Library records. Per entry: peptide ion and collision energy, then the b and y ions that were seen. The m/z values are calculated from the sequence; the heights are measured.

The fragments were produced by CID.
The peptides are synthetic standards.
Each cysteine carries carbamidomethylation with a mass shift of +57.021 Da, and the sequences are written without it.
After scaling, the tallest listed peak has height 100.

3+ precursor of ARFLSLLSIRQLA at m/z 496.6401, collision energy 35
203.139	2	y2
300.695	3	y5++
331.198	6	y3
344.711	16	b6++
400.753	8	y7++
401.253	35	b7++
444.769	20	b8++
487.299	23	y4
488.298	9	b4
557.353	2	y10++
575.330	4	b5
579.361	17	b10++
600.383	14	y5
630.887	2	y11++
643.391	100	b11++
687.415	36	y6
688.414	31	b6
699.933	87	b12++
708.938	1	y12++
800.499	2	y7
801.498	9	b7
888.530	2	b8

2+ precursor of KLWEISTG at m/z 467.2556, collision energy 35
177.087	11	y2
242.186	7	b2
264.119	39	y3
377.203	14	y4
428.266	14	b3
429.740	7	b7++
506.246	14	y5
557.308	21	b4
670.392	100	b5
692.325	7	y6
757.424	29	b6
858.472	4	b7

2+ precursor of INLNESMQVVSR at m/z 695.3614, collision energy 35
228.134	27	b2
262.151	45	y2
341.218	18	b3
361.219	45	y3
455.261	9	b4
460.288	45	y4
581.798	45	y10++
584.304	36	b5
588.346	55	y5
638.819	36	y11++
671.336	45	b6
719.387	36	y6
802.376	18	b7
806.419	100	y7
930.435	18	b8
935.461	55	y8
1029.503	36	b9
1049.504	82	y9
1128.572	36	b10
1162.589	64	y10
1215.604	18	b11

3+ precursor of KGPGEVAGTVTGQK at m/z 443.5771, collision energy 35
266.658	9	y5++
284.658	18	b6++
317.182	9	y6++
320.177	55	b7++
332.193	32	y3
345.693	23	y7++
348.687	9	b8++
381.211	9	y8++
399.211	23	b9++
433.241	100	y4
469.241	50	b5
499.269	50	b11++
532.309	18	y5
568.309	73	b6
591.809	36	b13++
633.357	9	y6
639.346	27	b7
690.378	23	y7
696.367	5	b8
797.415	9	b9

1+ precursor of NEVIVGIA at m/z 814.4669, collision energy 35
343.161	7	b3
456.245	11	b4
472.313	2	y5
555.314	14	b5
612.335	14	b6
725.419	100	b7